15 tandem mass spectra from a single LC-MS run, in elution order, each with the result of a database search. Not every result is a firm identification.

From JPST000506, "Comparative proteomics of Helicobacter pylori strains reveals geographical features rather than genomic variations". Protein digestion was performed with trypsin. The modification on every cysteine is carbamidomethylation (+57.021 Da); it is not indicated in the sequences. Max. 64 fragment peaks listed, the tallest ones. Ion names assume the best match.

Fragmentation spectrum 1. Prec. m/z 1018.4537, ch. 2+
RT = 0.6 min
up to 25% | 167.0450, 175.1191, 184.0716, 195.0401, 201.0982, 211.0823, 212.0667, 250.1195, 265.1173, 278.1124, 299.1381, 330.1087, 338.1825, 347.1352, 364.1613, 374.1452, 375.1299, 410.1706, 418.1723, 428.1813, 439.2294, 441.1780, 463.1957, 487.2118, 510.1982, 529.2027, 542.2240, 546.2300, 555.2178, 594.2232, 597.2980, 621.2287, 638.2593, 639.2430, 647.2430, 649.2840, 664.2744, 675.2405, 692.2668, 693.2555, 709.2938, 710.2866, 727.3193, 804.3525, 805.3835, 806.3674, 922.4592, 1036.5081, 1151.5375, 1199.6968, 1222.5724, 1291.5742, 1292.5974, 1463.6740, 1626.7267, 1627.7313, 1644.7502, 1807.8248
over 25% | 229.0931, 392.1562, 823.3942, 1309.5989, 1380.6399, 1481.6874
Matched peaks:
- 175.1191: y1
- 338.1825: y2
- 439.2294: y3
- 597.2980: y5
- 823.3942: y7
- 922.4592: y8
- 1036.5081: y9
- 1151.5375: y10
- 1222.5724: y11
- 1309.5989: y12
- 1380.6399: y13
- 1481.6874: y14
- 1644.7502: y15
- 1807.8248: y16
- 229.0931: b2
- 392.1562: b3
- 555.2178: b4
- 805.3835: y7-H2O
- 806.3674: y7-NH3
- 1463.6740: y14-H2O
- 1626.7267: y15-H2O
- 1627.7313: y15-NH3
- 211.0823: b2-H2O
- 212.0667: b2-NH3
- 374.1452: b3-H2O
- 375.1299: b3-NH3
- 638.2593: b5-H2O
- 639.2430: b5-NH3
- 709.2938: b6-H2O
- 201.0982: a2
- 364.1613: a3
- 250.1195: internal-NY-CO
- 265.1173: internal-YT
- 278.1124: internal-NY
- 410.1706: internal-YYT-H2O
- 428.1813: internal-YYT
- 441.1780: internal-NYY
- 542.2240: internal-NYYT
- 649.2840: internal-PEGTTY
Peptide call: NNYYTASADNVPEGTTYR
Confidence: almost certain, 99%
Precursor error: +0.5 ppm
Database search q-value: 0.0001
Measured neutral mass: 2034.893 Da

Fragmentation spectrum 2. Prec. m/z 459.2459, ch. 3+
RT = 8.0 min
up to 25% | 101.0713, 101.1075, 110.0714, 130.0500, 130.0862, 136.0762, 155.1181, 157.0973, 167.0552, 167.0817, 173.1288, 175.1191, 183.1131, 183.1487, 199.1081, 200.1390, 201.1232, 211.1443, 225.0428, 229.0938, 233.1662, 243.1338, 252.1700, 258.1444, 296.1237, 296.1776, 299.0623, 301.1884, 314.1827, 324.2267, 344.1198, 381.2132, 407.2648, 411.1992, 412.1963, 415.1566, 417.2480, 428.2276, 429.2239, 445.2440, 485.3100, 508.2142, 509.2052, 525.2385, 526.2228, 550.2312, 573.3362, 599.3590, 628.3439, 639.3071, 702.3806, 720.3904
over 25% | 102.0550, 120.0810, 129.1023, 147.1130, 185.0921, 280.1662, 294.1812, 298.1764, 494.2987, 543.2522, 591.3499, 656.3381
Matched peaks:
- 147.1130: y1
- 294.1812: y2
- 407.2648: y3
- 494.2987: y4
- 591.3499: y5
- 296.1776: y5 2+
- 720.3904: y6
- 417.2480: y7 2+
- 200.1390: b2
- 314.1827: b3
- 428.2276: b4
- 543.2522: b5
- 656.3381: b6
- 129.1023: y1-H2O
- 130.0862: y1-NH3
- 573.3362: y5-H2O
- 702.3806: y6-H2O
- 183.1131: b2-NH3
- 411.1992: b4-NH3
- 525.2385: b5-H2O
- 526.2228: b5-NH3
- 639.3071: b6-NH3
- 101.1075: a1
- 628.3439: a6
- 157.0973: internal-PS-CO
- 167.0817: internal-PS-H2O
- 173.1288: internal-SL-CO
- 185.0921: internal-PS
- 201.1232: internal-SL
- 229.0938: internal-NN
- 243.1338: internal-LE
- 280.1662: internal-PSL-H2O
- 298.1764: internal-PSL
- 344.1198: internal-NND
- 415.1566: internal-ANND
- 445.2440: internal-PSLF
- 102.0550: imm E
- 120.0810: imm F
Peptide call: KANNDLEPSLFK
Confidence: almost certain, 99%
Precursor error: +1.1 ppm
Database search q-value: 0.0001
Measured neutral mass: 1374.716 Da

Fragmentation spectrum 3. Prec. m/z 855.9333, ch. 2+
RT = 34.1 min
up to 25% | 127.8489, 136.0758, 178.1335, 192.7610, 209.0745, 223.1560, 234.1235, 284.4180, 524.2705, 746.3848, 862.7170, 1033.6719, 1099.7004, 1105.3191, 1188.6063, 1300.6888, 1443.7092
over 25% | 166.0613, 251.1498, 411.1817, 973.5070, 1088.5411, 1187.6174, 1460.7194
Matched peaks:
- 746.3848: y6
- 973.5070: y8
- 1088.5411: y9
- 1187.6174: y10
- 1300.6888: y11
- 1460.7194: y12
- 251.1498: b2
- 411.1817: b3
- 524.2705: b4
- 1443.7092: y12-NH3
- 223.1560: a2
Peptide call: IHCLVDNLSLENQR
Confidence: highly likely, 90%
Precursor error: +0.1 ppm
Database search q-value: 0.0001
Measured neutral mass: 1709.852 Da

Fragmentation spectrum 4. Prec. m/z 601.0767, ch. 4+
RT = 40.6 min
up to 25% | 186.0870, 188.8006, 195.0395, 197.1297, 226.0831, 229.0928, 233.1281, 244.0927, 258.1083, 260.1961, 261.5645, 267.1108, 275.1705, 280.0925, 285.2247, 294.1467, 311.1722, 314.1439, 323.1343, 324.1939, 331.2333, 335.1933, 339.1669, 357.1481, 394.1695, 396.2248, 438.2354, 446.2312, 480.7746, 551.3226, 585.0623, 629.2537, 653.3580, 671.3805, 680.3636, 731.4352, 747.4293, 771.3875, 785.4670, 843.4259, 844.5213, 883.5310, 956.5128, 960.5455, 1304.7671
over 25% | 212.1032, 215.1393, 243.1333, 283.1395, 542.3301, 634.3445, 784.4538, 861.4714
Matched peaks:
- 260.1961: y2
- 331.2333: y3
- 542.3301: y5
- 671.3805: y6
- 784.4538: y7
- 883.5310: y8
- 186.0870: b2
- 314.1439: b3
- 653.3580: y6-H2O
- 283.1395: internal-PNA
- 396.2248: internal-PNAL
Peptide call: NAQEAHEAIRPTSIVLEPNALK
Confidence: highly likely, 90%
Precursor error: +0.7 ppm
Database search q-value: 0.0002
Measured neutral mass: 2400.278 Da

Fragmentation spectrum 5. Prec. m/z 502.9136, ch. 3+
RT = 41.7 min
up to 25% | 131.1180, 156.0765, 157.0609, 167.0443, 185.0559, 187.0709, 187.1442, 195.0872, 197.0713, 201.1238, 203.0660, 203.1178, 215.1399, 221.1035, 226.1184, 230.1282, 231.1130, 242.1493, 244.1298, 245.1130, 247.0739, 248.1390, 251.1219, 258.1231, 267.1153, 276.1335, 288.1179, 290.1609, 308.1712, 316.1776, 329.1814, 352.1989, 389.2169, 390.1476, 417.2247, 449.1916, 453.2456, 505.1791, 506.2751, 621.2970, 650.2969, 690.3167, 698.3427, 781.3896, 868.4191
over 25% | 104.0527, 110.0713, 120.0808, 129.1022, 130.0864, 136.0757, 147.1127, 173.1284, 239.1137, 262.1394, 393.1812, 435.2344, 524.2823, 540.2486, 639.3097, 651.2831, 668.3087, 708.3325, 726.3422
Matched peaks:
- 147.1127: y1
- 262.1394: y2
- 393.1812: y3
- 540.2486: y4
- 668.3087: y5
- 781.3896: y6
- 868.4191: y7
- 239.1137: b2
- 352.1989: b3
- 453.2456: b4
- 524.2823: b5
- 639.3097: b6
- 726.3422: b7
- 129.1022: y1-H2O
- 130.0864: y1-NH3
- 244.1298: y2-H2O
- 245.1130: y2-NH3
- 650.2969: y5-H2O
- 651.2831: y5-NH3
- 221.1035: b2-H2O
- 435.2344: b4-H2O
- 506.2751: b5-H2O
- 621.2970: b6-H2O
- 708.3325: b7-H2O
- 698.3427: a7
- 173.1284: internal-SL-CO
- 185.0559: internal-DS-H2O
- 187.0709: internal-AD
- 187.1442: internal-TI-CO
- 201.1238: internal-SL
- 203.0660: internal-DS
- 215.1399: internal-TI
- 242.1493: internal-LQ
- 247.0739: internal-MD
- 248.1390: internal-QF-CO
- 276.1335: internal-QF
- 288.1179: internal-TAD
- 329.1814: internal-SLQ
- 389.2169: internal-LQF
- 104.0527: imm M
- 110.0713: imm H
- 120.0808: imm F
Peptide call: HTITADSLQFMDK
Confidence: almost certain, 99%
Precursor error: +0.4 ppm
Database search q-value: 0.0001
Measured neutral mass: 1505.719 Da

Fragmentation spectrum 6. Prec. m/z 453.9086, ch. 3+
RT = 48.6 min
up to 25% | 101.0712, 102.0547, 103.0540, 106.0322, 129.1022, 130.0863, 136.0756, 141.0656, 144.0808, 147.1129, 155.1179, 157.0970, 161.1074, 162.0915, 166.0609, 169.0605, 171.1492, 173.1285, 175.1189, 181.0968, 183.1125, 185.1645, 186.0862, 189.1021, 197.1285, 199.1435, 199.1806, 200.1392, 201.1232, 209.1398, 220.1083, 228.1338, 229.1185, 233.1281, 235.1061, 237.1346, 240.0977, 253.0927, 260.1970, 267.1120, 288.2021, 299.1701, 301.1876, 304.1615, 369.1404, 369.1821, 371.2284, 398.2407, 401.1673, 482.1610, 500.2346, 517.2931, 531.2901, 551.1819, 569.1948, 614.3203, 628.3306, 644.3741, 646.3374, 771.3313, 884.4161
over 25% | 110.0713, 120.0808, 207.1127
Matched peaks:
- 147.1129: y1
- 260.1970: y2
- 517.2931: y4
- 646.3374: y5
- 186.0862: b2
- 299.1701: b3
- 129.1022: y1-H2O
- 130.0863: y1-NH3
- 371.2284: y3-NH3
- 628.3306: y5-H2O
- 169.0605: b2-NH3
- 369.1821: b4-NH3
- 101.0712: imm Q
- 102.0547: imm E
Peptide call: ANLSNTLEEQLK
Confidence: highly likely, 90%
Precursor error: -0.1 ppm
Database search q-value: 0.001
Measured neutral mass: 1358.704 Da
Probable co-eluting peptide: HDNDSFLNELR (3+, m/z 453.88): y1 175.1189, b2 253.0927, y2 288.2021, b4 482.1610, y4 531.2901, b5 569.1948, y5 644.3741

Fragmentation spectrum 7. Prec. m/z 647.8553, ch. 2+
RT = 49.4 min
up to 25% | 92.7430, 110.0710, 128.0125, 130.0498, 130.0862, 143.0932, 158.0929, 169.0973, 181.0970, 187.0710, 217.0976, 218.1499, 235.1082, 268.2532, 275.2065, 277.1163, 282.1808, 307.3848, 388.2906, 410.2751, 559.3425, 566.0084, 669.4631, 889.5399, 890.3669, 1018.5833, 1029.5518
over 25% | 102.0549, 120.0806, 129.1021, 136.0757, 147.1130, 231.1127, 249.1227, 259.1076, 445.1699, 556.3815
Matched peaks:
- 147.1130: y1
- 275.2065: y2
- 388.2906: y3
- 556.3815: y5
- 669.4631: y6
- 889.5399: y8
- 1018.5833: y9
- 277.1163: b2
- 129.1021: y1-H2O
- 130.0862: y1-NH3
- 259.1076: b2-H2O
- 445.1699: b4-H2O
- 102.0549: a1
- 249.1227: a2
- 169.0973: internal-PA
- 187.0710: internal-EG
- 282.1808: internal-IPA
- 410.2751: internal-PALK
- 120.0806: imm F
- 136.0757: imm Y
Peptide call: EFEGYIPALKK
Confidence: almost certain, 99%
Precursor error: -0.6 ppm
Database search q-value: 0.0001
Measured neutral mass: 1293.696 Da

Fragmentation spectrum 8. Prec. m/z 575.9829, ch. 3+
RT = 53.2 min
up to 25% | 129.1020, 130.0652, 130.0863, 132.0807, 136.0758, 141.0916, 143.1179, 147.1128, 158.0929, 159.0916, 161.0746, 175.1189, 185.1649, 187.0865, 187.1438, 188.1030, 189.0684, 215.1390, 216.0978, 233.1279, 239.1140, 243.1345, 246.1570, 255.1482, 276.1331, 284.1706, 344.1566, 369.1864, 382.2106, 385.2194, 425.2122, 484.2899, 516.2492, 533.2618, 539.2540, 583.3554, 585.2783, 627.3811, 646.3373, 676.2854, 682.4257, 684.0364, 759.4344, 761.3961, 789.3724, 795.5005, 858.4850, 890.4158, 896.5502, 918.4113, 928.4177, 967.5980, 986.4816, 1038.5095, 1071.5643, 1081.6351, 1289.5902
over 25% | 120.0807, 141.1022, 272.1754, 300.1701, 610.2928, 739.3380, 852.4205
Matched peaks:
- 147.1128: y1
- 284.1706: y2
- 385.2194: y3
- 484.2899: y4
- 583.3554: y5
- 682.4257: y6
- 795.5005: y7
- 896.5502: y8
- 967.5980: y9
- 1081.6351: y10
- 189.0684: b2
- 129.1020: y1-H2O
- 130.0863: y1-NH3
- 161.0746: a2
Peptide call: GMNTQLNATIVVVTHK
Confidence: highly likely, 90%
Precursor error: +1.5 ppm
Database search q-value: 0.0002
Measured neutral mass: 1724.927 Da

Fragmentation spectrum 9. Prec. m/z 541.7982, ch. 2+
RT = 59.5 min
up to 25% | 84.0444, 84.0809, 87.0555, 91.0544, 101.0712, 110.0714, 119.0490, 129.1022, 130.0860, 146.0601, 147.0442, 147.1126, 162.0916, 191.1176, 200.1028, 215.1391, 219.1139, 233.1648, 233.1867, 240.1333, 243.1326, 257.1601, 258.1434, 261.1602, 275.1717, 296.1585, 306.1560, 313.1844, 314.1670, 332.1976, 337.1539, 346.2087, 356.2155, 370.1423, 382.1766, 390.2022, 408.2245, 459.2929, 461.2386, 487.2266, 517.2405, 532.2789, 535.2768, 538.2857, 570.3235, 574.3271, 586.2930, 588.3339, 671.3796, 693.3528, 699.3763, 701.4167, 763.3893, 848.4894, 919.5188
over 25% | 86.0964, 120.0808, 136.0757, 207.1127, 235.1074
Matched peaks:
- 147.1126: y1
- 275.1717: y2
- 346.2087: y3
- 459.2929: y4
- 588.3339: y5
- 701.4167: y6
- 848.4894: y7
- 919.5188: y8
- 235.1074: b2
- 382.1766: b3
- 129.1022: y1-H2O
- 130.0860: y1-NH3
- 257.1601: y2-H2O
- 258.1434: y2-NH3
- 570.3235: y5-H2O
- 207.1127: a2
- 191.1176: internal-AF-CO
- 200.1028: internal-AQ
- 215.1391: internal-IE-CO
- 219.1139: internal-AF
- 233.1648: internal-FI-CO
- 243.1326: internal-IE
- 261.1602: internal-FI
- 313.1844: internal-IAQ
- 332.1976: internal-AFI
- 356.2155: internal-IEI
- 390.2022: internal-FIE
- 461.2386: internal-AFIE
- 84.0444: imm E-H2O
- 84.0809: imm K-NH3
- 86.0964: imm L/I
- 101.0712: imm Q
- 120.0808: imm F
- 136.0757: imm Y
Peptide call: YAFIEIAQK
Confidence: almost certain, 99%
Precursor error: +1.0 ppm
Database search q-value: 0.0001
Measured neutral mass: 1081.582 Da

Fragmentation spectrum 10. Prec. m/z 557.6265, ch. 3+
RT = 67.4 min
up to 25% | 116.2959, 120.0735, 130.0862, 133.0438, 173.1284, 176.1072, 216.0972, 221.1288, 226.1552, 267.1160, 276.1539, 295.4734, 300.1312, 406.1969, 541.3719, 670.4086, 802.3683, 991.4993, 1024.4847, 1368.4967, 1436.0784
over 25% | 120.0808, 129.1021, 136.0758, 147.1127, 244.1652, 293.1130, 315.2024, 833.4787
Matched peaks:
- 147.1127: y1
- 244.1652: y2
- 315.2024: y3
- 541.3719: y5
- 670.4086: y6
- 833.4787: y7
- 129.1021: y1-H2O
- 130.0862: y1-NH3
- 226.1552: y2-H2O
- 221.1288: a2
- 216.0972: internal-TN
- 293.1130: internal-YE
- 406.1969: internal-YEI
- 120.0808: imm F
- 136.0758: imm Y
Peptide call: FTTTTNTAYEIIAPK
Confidence: highly likely, 90%
Precursor error: +0.8 ppm
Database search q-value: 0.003
Measured neutral mass: 1669.858 Da

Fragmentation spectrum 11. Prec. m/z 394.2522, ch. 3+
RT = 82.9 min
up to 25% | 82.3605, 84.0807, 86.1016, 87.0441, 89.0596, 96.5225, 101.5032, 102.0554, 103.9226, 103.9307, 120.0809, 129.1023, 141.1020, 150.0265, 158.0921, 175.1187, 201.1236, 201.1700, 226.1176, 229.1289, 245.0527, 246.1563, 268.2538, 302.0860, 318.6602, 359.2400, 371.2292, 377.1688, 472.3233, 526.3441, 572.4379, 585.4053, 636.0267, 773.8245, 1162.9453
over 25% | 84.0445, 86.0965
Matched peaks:
- 175.1187: y1
- 246.1563: y2
- 359.2400: y3
- 472.3233: y4
- 585.4053: y5
- 371.2292: b4
- 158.0921: y1-NH3
- 229.1289: y2-NH3
- 201.1236: internal-VT
- 226.1176: internal-PQ
- 84.0445: imm Q-NH3
- 86.0965: imm L/I
Peptide call: LGVTPQIILAR
Confidence: almost certain, 99%
Precursor error: +0.7 ppm
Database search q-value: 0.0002
Measured neutral mass: 1179.735 Da

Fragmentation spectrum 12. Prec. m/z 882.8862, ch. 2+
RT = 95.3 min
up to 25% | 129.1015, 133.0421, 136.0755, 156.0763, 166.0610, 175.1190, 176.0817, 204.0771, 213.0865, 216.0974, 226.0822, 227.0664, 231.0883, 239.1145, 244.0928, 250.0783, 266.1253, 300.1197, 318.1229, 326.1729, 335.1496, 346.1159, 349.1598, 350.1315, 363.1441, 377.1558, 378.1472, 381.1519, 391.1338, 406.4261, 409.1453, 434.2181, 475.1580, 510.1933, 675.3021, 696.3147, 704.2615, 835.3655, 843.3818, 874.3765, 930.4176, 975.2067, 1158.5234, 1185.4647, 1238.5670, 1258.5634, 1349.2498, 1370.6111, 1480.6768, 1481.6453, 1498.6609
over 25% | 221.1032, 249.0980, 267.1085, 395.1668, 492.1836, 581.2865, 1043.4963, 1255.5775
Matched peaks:
- 175.1190: y1
- 335.1496: y2
- 434.2181: y3
- 581.2865: y4
- 696.3147: y5
- 843.3818: y6
- 930.4176: y7
- 1043.4963: y8
- 1158.5234: y9
- 1255.5775: y10
- 1370.6111: y11
- 1498.6609: y12
- 267.1085: b2
- 395.1668: b3
- 510.1933: b4
- 835.3655: b7
- 318.1229: y2-NH3
- 1481.6453: y12-NH3
- 249.0980: b2-H2O
- 377.1558: b3-H2O
- 492.1836: b4-H2O
- 704.2615: b6-H2O
- 239.1145: a2
- 874.3765: precursor-NH3 2+
- 213.0865: internal-DP
- 216.0974: internal-QD-CO
- 244.0928: internal-QD
- 266.1253: internal-HQ
- 326.1729: internal-PDL
- 381.1519: internal-HQD
- 675.3021: internal-PDLSFD
- 133.0421: imm C(cam)
Peptide call: EHQDPDLSFDFVCR
Confidence: almost certain, 99%
Precursor error: +0.3 ppm
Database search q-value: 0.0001
Measured neutral mass: 1763.758 Da

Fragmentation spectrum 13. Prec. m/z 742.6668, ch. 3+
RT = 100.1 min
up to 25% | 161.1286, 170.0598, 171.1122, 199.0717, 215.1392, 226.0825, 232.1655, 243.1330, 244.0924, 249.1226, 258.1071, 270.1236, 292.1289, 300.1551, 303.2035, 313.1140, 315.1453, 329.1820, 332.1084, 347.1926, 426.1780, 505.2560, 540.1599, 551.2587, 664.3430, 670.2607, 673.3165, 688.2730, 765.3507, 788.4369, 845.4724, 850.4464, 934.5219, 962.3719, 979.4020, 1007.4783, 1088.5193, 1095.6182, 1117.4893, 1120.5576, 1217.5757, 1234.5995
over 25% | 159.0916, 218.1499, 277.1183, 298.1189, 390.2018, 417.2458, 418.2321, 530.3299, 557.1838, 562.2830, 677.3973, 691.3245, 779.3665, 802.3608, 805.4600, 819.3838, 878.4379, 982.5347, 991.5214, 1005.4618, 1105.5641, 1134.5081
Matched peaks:
- 218.1499: y2
- 347.1926: y3
- 418.2321: y4
- 505.2560: y5
- 562.2830: y6
- 691.3245: y7
- 819.3838: y8
- 1005.4618: y9
- 1134.5081: y10
- 244.0924: b2
- 688.2730: b6
- 979.4020: b9
- 329.1820: y3-H2O
- 673.3165: y7-H2O
- 802.3608: y8-NH3
- 1117.4893: y10-NH3
- 226.0825: b2-H2O
- 313.1140: b3-H2O
- 557.1838: b5-H2O
- 670.2607: b6-H2O
- 962.3719: b9-NH3
- 171.1122: internal-GI
- 215.1392: internal-IE-CO
- 243.1330: internal-IE
- 258.1071: internal-QE
- 292.1289: internal-YAG
- 300.1551: internal-GIE
- 315.1453: internal-WQ
- 332.1084: internal-SED
- 159.0916: imm W
Peptide call: ENSEDIYAGIEWQEGSAEAK
Confidence: almost certain, 99%
Precursor error: +1.1 ppm
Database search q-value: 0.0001
Measured neutral mass: 2224.979 Da

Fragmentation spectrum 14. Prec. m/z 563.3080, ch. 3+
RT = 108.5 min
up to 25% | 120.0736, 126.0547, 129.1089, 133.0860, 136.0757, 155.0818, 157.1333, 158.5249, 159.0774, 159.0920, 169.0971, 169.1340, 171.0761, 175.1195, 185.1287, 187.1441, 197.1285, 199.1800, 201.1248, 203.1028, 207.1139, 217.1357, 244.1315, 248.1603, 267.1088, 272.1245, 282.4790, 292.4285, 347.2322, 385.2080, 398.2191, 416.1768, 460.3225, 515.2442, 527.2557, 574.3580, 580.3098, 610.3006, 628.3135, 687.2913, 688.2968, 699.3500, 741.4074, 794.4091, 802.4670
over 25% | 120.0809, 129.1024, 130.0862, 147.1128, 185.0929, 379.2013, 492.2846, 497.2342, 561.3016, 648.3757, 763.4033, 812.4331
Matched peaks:
- 147.1128: y1
- 248.1603: y2
- 379.2013: y3
- 492.2846: y4
- 648.3757: y6
- 763.4033: y7
- 398.2191: b3
- 527.2557: b4
- 628.3135: b5
- 812.4331: b7
- 129.1024: y1-H2O
- 130.0862: y1-NH3
- 610.3006: b5-H2O
- 157.1333: internal-LA-CO
- 185.1287: internal-LA
- 267.1088: internal-HE
- 272.1245: internal-DGV
- 385.2080: internal-LDGV
- 120.0809: imm F
Peptide call: IFHETLALDGVIMTK
Confidence: almost certain, 99%
Precursor error: +0.4 ppm
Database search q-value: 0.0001
Measured neutral mass: 1686.902 Da

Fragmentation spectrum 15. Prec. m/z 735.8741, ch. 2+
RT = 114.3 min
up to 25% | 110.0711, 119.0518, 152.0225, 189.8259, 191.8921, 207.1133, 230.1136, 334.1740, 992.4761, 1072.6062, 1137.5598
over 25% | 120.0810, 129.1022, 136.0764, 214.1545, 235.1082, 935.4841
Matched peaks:
- 935.4841: y9
- 1137.5598: y11
- 235.1082: b2
- 334.1740: b3
- 207.1133: a2
- 120.0810: imm F
- 136.0764: imm Y
Peptide call: YAVAMGAEVSVFAR
Confidence: about even, 60%
Measured neutral mass: 1469.734 Da